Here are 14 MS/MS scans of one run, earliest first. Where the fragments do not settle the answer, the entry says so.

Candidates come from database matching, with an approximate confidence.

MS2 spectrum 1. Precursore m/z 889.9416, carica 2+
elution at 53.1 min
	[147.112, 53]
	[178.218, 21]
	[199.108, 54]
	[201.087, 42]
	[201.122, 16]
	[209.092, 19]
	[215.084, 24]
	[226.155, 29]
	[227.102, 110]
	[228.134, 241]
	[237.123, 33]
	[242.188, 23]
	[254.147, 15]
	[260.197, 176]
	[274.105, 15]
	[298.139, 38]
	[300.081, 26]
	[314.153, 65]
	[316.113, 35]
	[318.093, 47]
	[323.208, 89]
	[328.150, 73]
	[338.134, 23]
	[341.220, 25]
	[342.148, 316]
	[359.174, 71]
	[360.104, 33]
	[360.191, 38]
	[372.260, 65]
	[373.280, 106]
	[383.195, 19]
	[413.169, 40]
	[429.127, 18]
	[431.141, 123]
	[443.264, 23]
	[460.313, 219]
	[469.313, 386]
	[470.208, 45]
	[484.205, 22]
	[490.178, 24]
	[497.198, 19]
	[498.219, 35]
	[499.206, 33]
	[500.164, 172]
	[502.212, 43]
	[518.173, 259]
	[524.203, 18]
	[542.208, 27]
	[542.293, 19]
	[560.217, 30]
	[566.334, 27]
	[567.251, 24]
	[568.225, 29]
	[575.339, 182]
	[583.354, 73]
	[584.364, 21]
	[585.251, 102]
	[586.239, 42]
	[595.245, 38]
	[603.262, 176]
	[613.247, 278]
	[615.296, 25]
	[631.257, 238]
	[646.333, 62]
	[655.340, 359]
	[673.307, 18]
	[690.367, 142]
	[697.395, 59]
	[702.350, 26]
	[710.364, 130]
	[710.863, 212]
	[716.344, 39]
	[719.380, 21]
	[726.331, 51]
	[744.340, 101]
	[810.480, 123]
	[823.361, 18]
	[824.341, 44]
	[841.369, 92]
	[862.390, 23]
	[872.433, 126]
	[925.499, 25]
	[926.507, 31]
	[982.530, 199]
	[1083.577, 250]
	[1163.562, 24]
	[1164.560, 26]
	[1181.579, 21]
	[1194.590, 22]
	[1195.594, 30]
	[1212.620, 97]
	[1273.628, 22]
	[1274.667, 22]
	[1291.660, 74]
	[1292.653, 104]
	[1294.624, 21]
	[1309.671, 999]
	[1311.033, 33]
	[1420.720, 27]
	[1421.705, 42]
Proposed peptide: C(cam)VVQ(-nh3)PETGDLNNPPKK (75%)
Fragment matches:
  147.112 y1
  199.108 int(PE-28)
  209.092 int(Q(-nh3)P)
  226.155 int(PK)
  227.102 int(PE)
  228.134 int(LN)
  274.105 int(TGD)
  323.208 int(PPK)
  328.150 int(PET)
  338.134 int(Q(-nh3)PE)
  359.174 b3
  372.260 y3
  469.313 y4
  470.208 b4
  542.293 y10^2+
  566.334 y5-17
  567.251 b5
  583.354 y5
  646.333 y12-18^2+
  655.340 y12^2+
  697.395 y6
  702.350 y13-17^2+
  710.863 y13^2+
  810.480 y7
  925.499 y8
  982.530 y9
  1083.577 y10
  1195.594 y11-17
  1212.620 y11
  1291.660 y12-18
  1292.653 y12-17
  1309.671 y12
  1420.720 y13

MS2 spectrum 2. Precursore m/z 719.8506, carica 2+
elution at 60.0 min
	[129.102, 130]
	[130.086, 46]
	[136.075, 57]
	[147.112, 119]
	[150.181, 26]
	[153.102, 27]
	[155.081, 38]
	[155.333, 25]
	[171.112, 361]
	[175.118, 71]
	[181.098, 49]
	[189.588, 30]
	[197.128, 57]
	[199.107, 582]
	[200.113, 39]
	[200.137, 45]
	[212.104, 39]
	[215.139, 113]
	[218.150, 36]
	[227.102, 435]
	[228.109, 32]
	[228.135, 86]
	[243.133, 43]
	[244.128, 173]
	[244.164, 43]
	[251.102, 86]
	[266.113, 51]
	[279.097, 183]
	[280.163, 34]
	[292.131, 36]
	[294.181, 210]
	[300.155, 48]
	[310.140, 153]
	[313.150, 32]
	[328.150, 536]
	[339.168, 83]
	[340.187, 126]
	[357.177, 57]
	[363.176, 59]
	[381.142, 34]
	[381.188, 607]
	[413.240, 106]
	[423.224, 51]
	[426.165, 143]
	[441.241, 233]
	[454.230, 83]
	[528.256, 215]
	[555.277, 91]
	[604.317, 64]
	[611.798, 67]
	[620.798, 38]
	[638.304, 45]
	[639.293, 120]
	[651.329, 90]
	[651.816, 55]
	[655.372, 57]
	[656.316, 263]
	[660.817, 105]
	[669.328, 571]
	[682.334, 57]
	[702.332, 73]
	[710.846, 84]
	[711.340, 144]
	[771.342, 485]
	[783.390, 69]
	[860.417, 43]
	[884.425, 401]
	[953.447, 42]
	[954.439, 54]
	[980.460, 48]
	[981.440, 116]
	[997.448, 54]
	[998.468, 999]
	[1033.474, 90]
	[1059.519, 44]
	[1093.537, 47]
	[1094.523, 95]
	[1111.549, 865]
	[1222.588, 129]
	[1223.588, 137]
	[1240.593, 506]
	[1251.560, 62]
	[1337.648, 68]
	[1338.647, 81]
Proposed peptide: TPELNLDQFHD(-h2o)K (90%)
From protein: Calnexin (CANX, P27824)
Location: 171-182
Order not fixed by the main ion series: none
Fragment matches:
  129.102 y1-18
  130.086 y1-17
  147.112 y1
  171.112 a2
  181.098 b2-18
  199.107 b2
  200.113 b2 M+1
  200.137 int(LN-28)
  215.139 int(EL-28)
  227.102 y2-17
  228.135 int(LN)
  243.133 int(EL)
  244.128 y2
  300.155 a3
  310.140 b3-18
  328.150 b3
  339.168 int(ELN-18)
  340.187 int(PEL)
  357.177 int(ELN)
  363.176 y3-18
  381.188 y3
  423.224 b4-18
  454.230 int(PELN)
  528.256 y4
  555.277 b5
  611.798 y10-18^2+
  620.798 y10^2+
  638.304 y5-18
  639.293 y5-17
  651.329 b6-17
  656.316 y5
  660.817 y11-17^2+
  669.328 y11^2+
  710.846 precursor-18^2+
  711.340 precursor-17^2+
  771.342 y6
  783.390 b7
  884.425 y7
  980.460 y8-18
  981.440 y8-17
  998.468 y8
  1093.537 y9-18
  1094.523 y9-17
  1111.549 y9
  1222.588 y10-18
  1223.588 y10-18 M+1
  1240.593 y10
  1337.648 y11
  1338.647 y11 M+1

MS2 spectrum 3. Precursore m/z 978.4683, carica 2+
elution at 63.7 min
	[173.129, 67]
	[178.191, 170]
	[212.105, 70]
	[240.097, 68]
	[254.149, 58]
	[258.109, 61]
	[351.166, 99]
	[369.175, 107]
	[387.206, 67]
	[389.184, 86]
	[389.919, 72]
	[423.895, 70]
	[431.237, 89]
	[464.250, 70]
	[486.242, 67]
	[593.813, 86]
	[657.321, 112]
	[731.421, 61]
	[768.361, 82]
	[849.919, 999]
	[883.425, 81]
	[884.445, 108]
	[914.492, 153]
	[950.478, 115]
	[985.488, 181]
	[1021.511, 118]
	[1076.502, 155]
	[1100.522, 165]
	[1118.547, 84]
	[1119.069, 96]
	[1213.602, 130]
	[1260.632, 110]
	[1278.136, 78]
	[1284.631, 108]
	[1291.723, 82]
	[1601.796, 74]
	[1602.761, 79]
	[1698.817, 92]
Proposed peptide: EQPPGYAIDTVQVN(-nh3)GQEK (20%) / EQPPGYAIDTVQVNGQ(-nh3)EK (15%)
The fragments leave the site open.
Fragment matches for the first candidate:
  240.097 b2-18
  258.109 b2
  389.184 int(PGYA)
  657.321 y6
  768.361 y7-17
  849.919 y16^2+
  884.445 y8
  985.488 y9
  1100.522 y10
  1213.602 y11
  1284.631 y12
  1601.796 y15
  1698.817 y16

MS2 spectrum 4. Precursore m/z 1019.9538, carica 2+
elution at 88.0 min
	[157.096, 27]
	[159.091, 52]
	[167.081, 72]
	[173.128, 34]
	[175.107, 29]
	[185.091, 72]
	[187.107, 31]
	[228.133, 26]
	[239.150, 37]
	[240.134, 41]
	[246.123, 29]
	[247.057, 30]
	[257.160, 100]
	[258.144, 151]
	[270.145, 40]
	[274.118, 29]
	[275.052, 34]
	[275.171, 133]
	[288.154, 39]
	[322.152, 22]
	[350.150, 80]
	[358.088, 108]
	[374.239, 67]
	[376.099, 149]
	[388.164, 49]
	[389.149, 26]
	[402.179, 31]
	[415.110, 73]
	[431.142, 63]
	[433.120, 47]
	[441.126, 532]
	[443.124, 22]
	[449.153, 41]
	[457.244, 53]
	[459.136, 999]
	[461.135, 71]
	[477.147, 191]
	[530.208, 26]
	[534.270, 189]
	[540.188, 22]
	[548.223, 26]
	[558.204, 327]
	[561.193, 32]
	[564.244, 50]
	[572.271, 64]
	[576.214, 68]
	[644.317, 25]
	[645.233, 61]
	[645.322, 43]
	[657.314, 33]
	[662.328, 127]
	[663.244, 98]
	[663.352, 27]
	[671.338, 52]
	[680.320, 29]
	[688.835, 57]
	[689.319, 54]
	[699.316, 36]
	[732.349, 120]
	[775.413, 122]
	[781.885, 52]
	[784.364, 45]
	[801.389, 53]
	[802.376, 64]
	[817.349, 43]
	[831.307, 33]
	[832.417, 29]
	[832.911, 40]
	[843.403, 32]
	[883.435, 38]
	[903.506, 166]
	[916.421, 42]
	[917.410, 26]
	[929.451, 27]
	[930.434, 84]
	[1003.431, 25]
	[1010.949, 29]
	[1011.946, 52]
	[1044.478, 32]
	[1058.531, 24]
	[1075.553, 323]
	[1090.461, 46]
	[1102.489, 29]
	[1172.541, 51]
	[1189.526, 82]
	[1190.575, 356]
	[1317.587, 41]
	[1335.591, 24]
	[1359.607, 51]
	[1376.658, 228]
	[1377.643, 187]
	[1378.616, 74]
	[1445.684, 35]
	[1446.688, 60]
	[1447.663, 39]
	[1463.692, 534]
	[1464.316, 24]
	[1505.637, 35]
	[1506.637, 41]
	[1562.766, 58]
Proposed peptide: C(pyrocam)MTTVSWDGDKLQC(cam)VQK (75%)
Fragment matches:
  159.091 W immonium
  187.107 int(VS)
  228.133 int(VQ)
  246.123 int(SW-28)
  247.057 a2
  257.160 y2-18
  258.144 y2-17
  270.145 int(TVS-18)
  274.118 int(SW)
  275.052 b2
  275.171 y2
  288.154 int(TVS)
  358.088 b3-18
  374.239 y3
  376.099 b3
  388.164 int(QC(cam)V)
  402.179 int(LQC(cam))
  449.153 a4
  459.136 b4-18
  477.147 b4
  534.270 y4
  548.223 a5
  558.204 b5-18
  576.214 b5
  645.233 b6-18
  662.328 y5
  663.244 b6
  680.320 y11-17^2+
  688.835 y11^2+
  732.349 y12^2+
  775.413 y6
  781.885 y13^2+
  903.506 y7
  1010.949 precursor-18^2+
  1058.531 y9-17
  1075.553 y9
  1190.575 y10
  1376.658 y11
  1445.684 y12-18
  1446.688 y12-18 M+1
  1463.692 y12
  1505.637 b13
  1506.637 b13 M+1
  1562.766 y13

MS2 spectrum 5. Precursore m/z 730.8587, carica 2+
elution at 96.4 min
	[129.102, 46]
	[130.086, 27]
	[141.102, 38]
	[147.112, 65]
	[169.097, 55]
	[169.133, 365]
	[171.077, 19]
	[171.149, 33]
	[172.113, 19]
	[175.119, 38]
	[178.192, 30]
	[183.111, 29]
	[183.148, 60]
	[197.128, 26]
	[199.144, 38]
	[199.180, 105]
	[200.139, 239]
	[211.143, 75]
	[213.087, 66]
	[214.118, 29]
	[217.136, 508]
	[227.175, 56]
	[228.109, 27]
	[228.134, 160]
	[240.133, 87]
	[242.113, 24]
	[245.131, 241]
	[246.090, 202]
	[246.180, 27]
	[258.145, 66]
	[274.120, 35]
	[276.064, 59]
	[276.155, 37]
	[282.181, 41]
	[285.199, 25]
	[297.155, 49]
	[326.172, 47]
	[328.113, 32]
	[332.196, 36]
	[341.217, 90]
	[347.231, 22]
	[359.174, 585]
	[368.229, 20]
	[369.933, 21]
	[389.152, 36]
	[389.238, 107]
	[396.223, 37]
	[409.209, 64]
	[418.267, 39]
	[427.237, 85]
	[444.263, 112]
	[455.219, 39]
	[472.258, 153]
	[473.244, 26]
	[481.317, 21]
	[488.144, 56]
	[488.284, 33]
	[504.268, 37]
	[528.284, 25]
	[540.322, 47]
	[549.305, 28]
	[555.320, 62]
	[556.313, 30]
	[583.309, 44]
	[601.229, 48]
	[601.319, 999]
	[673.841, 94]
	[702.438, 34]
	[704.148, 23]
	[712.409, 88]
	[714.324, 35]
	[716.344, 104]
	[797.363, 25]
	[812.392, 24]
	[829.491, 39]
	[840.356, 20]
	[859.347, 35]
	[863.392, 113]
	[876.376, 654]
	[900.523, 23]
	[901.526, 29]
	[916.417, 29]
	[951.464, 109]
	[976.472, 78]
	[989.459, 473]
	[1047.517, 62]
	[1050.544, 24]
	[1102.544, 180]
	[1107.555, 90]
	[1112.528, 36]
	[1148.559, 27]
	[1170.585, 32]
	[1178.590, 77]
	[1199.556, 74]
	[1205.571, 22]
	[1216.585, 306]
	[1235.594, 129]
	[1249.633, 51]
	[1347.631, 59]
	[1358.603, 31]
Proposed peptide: IMNLIC(cam)DPDLT(fo)K (90%)
From protein: Retinol dehydrogenase 5 (RDH5, Q92781)
Location: 252-263
Order not fixed by the main ion series: none
Fragment matches:
  129.102 y1-18
  130.086 y1-17
  147.112 y1
  199.180 int(LI-28)
  200.139 int(NL-28)
  213.087 int(DP)
  217.136 a2
  227.175 int(LI)
  228.134 int(NL)
  245.131 b2
  246.090 int(MN)
  258.145 y2-18
  274.120 int(IC(cam))
  276.064 int(C(cam)D)
  276.155 y2
  326.172 int(PDL)
  328.113 int(DPD)
  341.217 int(NLI)
  359.174 b3
  389.152 int(IC(cam)D)
  389.238 y3
  444.263 a4
  472.258 b4
  488.144 int(C(cam)DPD)
  504.268 y4
  583.309 y5-18
  601.319 y5
  716.344 y6
  859.347 y7-17
  876.376 y7
  989.459 y8
  1102.544 y9
  1199.556 y10-17
  1216.585 y10
  1347.631 y11

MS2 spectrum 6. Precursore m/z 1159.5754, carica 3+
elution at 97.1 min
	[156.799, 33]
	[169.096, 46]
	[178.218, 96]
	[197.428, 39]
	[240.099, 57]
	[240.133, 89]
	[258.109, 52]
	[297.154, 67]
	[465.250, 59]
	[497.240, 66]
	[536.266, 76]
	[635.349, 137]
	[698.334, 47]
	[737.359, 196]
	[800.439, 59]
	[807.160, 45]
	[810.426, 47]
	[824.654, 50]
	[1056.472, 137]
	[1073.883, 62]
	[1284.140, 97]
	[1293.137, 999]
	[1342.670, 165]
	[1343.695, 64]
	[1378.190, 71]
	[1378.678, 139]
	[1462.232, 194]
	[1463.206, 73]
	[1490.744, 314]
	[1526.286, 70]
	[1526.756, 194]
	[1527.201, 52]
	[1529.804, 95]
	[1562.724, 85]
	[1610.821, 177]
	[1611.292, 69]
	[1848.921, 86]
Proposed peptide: EQPAAGPAAVPGGGSATAVRPPVPAVDFGN(deam)AQEAYR (85%)
From protein: Proline dehydrogenase 1, mitochondrial (PRODH, O43272)
Location: 28-63
Order not fixed by the main ion series: E1-Q2, P3-A4, P7-A8, P11-A18, V19-D27, F28-N30, A31-R36
Fragment matches:
  169.096 int(PA)
  240.099 b2-18
  240.133 int(PAA)
  258.109 b2
  297.154 int(QPA)
  497.240 b5
  737.359 y6
  1056.472 y9
  1073.883 y34^3+
  1284.140 y26-18^2+
  1293.137 y26^2+
  1342.670 y27^2+
  1378.190 y28^2+
  1462.232 y30^2+
  1490.744 b18
  1526.286 y32^2+

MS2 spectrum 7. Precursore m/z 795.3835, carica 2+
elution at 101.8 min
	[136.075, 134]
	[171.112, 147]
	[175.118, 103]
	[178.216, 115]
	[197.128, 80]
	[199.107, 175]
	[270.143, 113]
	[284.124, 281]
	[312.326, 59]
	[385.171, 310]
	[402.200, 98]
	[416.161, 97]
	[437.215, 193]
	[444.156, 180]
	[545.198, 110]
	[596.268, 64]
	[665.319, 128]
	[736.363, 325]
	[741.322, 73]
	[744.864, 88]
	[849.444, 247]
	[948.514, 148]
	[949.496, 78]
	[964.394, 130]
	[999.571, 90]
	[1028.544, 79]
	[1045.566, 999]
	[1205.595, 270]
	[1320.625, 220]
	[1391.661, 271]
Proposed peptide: TPADC(cam)PVIAIDS(fo)FR (85%)
From protein: Endoplasmic reticulum resident protein 44 (ERP44, Q9BS26)
Location: 314-327
Order not fixed by the main ion series: I10-D11, S12-F13
Fragment matches:
  171.112 a2
  175.118 y1
  197.128 int(PV)
  199.107 b2
  270.143 b3
  284.124 int(PAD)
  385.171 b4
  437.215 y3
  444.156 int(PADC(cam))
  545.198 b5
  665.319 y5
  736.363 y6
  741.322 b7
  744.864 y13^2+
  849.444 y7
  948.514 y8
  1028.544 y9-17
  1045.566 y9
  1205.595 y10
  1320.625 y11
  1391.661 y12

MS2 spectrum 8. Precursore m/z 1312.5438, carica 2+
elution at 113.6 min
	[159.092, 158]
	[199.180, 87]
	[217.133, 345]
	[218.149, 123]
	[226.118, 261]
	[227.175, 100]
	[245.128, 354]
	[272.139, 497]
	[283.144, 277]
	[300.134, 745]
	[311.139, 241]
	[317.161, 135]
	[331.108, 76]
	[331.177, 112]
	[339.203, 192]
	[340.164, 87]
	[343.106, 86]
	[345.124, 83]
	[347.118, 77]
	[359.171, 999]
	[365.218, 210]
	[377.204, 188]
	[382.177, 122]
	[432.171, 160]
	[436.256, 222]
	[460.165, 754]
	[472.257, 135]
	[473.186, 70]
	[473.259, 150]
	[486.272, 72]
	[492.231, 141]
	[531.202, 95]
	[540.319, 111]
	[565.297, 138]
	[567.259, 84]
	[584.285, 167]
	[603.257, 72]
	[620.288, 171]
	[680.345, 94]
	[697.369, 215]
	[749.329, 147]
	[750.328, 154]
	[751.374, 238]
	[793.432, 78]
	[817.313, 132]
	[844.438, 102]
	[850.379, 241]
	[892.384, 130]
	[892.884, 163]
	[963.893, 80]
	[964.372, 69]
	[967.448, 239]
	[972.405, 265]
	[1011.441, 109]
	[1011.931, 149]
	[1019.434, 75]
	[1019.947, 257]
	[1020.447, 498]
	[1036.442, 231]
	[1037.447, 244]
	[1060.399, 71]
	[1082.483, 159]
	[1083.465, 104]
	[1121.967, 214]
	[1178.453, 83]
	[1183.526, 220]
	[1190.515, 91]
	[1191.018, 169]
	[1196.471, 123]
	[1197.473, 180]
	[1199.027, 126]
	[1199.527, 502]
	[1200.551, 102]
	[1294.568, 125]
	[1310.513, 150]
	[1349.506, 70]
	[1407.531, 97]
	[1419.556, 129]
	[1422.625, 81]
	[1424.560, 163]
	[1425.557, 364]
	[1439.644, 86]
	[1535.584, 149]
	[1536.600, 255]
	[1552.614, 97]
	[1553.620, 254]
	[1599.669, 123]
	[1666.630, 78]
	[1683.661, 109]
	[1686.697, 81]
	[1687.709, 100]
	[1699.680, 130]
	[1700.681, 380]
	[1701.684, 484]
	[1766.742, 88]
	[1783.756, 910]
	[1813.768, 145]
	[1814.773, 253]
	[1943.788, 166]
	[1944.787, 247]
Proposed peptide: FYAPW(ox)C(cam)PSC(cam)QQTDSEWEAFAK (50%) / FYAP(ox)WC(cam)PSC(cam)QQTDSEWEAFAK (25%)
The fragments leave the site open.
Fragment matches for the first candidate:
  159.092 W immonium
  218.149 y2
  283.144 a2
  311.139 b2
  345.124 int(C(cam)PS)
  365.218 y3
  382.177 b3
  432.171 int(QTDS)
  436.256 y4
  460.165 int(PW(ox)C(cam))
  531.202 int(APW(ox)C(cam))
  565.297 y5
  751.374 y6
  892.384 y15^2+
  892.884 y15^2+ M+1
  963.893 y16-17^2+
  967.448 y8
  972.405 y16^2+
  1082.483 y9
  1121.967 y18^2+
  1183.526 y10
  1294.568 y11-17
  1422.625 y12-17
  1439.644 y12
  1599.669 y13
  1686.697 y14
  1687.709 y14 M+1
  1766.742 y15-17
  1783.756 y15
  1943.788 y16
  1944.787 y16 M+1

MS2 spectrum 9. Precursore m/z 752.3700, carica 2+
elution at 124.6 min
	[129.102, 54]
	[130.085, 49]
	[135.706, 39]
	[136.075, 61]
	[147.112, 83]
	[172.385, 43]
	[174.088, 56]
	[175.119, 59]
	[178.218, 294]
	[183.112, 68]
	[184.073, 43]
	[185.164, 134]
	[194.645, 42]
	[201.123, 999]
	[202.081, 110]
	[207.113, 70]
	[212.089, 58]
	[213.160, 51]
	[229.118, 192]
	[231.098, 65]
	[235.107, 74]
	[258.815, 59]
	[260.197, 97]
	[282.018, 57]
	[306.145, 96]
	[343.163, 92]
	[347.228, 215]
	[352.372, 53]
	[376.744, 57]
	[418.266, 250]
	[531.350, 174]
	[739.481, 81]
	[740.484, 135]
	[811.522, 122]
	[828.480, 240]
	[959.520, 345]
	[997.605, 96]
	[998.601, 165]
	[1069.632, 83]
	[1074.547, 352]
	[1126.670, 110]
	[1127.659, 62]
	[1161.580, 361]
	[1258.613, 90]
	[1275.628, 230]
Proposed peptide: DLNSDMD(-h2o)SILASLK (65%) / DLNSDMDS(-h2o)ILASLK (20%)
The fragments leave the site open.
From protein: Trifunctional enzyme subunit alpha, mitochondrial (HADHA, P40939)
Location: 647-660
Fragment matches for the first candidate:
  129.102 y1-18
  130.085 y1-17
  147.112 y1
  174.088 int(NS-28)
  184.073 int(NS-18)
  201.123 a2
  202.081 int(NS)
  229.118 b2
  260.197 y2
  343.163 b3
  347.228 y3
  418.266 y4
  531.350 y5
  828.480 y8
  959.520 y9
  1074.547 y10
  1161.580 y11
  1275.628 y12

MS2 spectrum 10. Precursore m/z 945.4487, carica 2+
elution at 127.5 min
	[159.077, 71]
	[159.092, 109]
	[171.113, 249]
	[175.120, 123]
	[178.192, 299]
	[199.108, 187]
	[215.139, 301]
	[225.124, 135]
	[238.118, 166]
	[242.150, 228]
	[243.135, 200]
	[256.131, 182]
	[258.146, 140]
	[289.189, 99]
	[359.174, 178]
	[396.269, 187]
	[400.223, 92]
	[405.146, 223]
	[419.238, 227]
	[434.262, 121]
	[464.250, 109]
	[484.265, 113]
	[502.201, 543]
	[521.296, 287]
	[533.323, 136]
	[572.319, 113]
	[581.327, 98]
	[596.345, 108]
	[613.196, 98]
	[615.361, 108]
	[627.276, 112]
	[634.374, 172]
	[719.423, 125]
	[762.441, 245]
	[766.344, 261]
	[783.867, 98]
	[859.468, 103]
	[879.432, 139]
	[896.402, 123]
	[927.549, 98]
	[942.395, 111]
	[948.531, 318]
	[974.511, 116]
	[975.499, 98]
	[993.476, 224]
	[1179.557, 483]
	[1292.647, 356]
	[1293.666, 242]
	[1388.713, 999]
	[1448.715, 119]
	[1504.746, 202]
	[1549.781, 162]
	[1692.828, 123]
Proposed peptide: PTGMDPDDIWQLSSSLK (99%)
From protein: Signal peptidase complex subunit 2 (SPCS2, Q15005)
Location: 148-164
Order not fixed by the main ion series: P1-T2, M4-D5, P6-I9, S14-K17
Fragment matches:
  159.092 W immonium
  171.113 a2
  199.108 b2
  238.118 b3-18
  256.131 b3
  405.146 int(TGMD)
  434.262 y4
  502.201 b5
  521.296 y5
  634.374 y6
  762.441 y7
  942.395 b9
  948.531 y8
  1388.713 y12

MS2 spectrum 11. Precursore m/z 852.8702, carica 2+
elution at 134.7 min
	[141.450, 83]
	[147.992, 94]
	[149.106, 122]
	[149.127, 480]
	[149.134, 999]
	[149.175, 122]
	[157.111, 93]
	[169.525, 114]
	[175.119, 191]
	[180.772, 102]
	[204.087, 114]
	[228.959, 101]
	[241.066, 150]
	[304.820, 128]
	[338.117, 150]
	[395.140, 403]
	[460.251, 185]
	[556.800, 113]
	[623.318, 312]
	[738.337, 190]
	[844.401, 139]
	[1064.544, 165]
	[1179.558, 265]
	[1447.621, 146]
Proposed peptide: C(pyrocam)PPGMDNVLDYGLDR (75%)
Fragment matches:
  175.119 y1
  241.066 b2
  338.117 b3
  395.140 b4
  460.251 y4
  623.318 y5
  738.337 y6
  1064.544 y9
  1179.558 y10

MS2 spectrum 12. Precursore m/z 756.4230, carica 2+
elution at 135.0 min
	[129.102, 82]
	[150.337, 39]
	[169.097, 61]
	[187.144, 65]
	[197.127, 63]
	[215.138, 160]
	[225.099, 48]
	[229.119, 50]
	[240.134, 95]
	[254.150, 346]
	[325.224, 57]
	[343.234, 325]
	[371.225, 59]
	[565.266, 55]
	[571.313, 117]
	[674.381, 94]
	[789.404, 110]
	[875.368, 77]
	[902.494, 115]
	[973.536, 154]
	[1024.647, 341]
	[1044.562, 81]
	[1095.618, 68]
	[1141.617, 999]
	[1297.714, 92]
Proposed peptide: LTGVPAALDLITS(fo)GR (60%) / LTGVPAALDLIT(fo)SGR (25%)
The fragments leave the site open.
From protein: Peroxisomal bifunctional enzyme (EHHADH, Q08426)
Location: 142-156
Fragment matches for the first candidate:
  169.097 int(PA)
  187.144 a2
  197.127 b2-18
  215.138 b2
  229.119 int(LD)
  240.134 int(PAA)
  254.150 b3-18
  343.234 a4
  371.225 b4
  571.313 y11^2+
  674.381 y6
  789.404 y7
  902.494 y8
  973.536 y9
  1044.562 y10
  1141.617 y11
  1297.714 y13

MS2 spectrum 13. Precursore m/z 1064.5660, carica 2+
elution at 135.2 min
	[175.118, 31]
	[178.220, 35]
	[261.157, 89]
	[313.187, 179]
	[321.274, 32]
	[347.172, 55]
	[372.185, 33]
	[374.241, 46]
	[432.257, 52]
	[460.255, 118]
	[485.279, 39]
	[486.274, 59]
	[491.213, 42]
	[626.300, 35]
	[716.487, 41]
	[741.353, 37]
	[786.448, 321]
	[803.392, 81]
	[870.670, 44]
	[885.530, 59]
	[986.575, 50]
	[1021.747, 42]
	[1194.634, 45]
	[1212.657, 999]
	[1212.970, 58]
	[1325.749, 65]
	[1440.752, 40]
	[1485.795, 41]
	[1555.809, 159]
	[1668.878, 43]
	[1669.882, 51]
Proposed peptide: IAQFLS(fo)DIPETVPLSTVNR (90%)
From protein: 3-ketoacyl-CoA thiolase, peroxisomal (ACAA1, P09110)
Location: 103-121
Order not fixed by the main ion series: I1-Q3, P9-E10, T11-V12, P13-N18
Fragment matches:
  175.118 y1
  261.157 int(FL)
  313.187 b3
  347.172 int(AQF)
  432.257 a4
  460.255 b4
  485.279 y9-17^2+
  491.213 int(FLS(fo)D)
  786.448 y7
  803.392 b7
  986.575 y9
  1194.634 y11-18
  1212.657 y11
  1325.749 y12
  1440.752 y13
  1555.809 y14
  1668.878 y15
  1669.882 y15 M+1

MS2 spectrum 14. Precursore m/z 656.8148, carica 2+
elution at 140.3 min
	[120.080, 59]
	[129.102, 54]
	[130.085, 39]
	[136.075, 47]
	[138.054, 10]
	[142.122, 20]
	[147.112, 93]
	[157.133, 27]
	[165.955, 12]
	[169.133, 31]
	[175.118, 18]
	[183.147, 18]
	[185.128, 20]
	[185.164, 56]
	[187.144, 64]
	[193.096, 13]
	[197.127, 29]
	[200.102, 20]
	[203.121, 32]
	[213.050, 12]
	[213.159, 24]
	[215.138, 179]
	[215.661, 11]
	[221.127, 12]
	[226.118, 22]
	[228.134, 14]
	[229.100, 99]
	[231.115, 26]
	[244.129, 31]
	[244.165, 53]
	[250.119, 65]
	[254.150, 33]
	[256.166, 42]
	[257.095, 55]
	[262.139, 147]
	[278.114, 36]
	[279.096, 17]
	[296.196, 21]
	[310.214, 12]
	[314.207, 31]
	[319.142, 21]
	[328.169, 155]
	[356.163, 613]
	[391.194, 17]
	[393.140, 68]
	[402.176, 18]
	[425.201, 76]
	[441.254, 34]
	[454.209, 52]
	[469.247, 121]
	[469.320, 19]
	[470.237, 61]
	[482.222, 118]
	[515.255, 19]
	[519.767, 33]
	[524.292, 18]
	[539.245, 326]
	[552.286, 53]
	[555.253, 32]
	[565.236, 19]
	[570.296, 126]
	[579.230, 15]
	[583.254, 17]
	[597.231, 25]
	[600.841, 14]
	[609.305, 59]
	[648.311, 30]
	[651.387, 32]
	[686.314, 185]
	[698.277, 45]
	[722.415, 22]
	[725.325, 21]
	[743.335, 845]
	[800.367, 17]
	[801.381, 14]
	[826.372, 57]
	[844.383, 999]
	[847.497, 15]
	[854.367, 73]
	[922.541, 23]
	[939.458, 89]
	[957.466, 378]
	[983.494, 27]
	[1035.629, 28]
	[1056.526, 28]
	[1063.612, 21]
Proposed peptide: C(pyrocam)LVLTGFGGYDK (75%)
Fragment matches:
  120.080 F immonium
  129.102 y1-18
  130.085 y1-17
  136.075 Y immonium
  147.112 y1
  185.164 int(LV-28)
  187.144 int(LT-28)
  197.127 int(LT-18)
  213.159 int(LV)
  215.138 int(LT)
  229.100 a2
  244.129 y2-18
  257.095 b2
  262.139 y2
  278.114 int(GGY)
  279.096 int(YD)
  296.196 int(VLT-18)
  314.207 int(VLT)
  319.142 int(GFGG)
  328.169 a3
  356.163 b3
  393.140 int(GGYD)
  425.201 y3
  441.254 a4
  469.247 b4
  482.222 y4
  519.767 y10-18^2+
  539.245 y5
  552.286 b5-18
  570.296 b5
  609.305 b6-18
  686.314 y6
  725.325 y7-18
  743.335 y7
  826.372 y8-18
  844.383 y8
  939.458 y9-18
  957.466 y9
  1056.526 y10

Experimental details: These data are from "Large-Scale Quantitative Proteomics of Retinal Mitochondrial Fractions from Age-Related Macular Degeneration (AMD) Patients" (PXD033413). The biological source of the sample is Homo sapiens. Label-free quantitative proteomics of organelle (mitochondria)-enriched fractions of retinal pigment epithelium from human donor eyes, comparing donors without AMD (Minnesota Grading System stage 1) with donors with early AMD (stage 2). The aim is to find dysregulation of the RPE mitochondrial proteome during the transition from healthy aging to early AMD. The protease used was trypsin. Spectra were acquired on Orbitrap Fusion Lumos.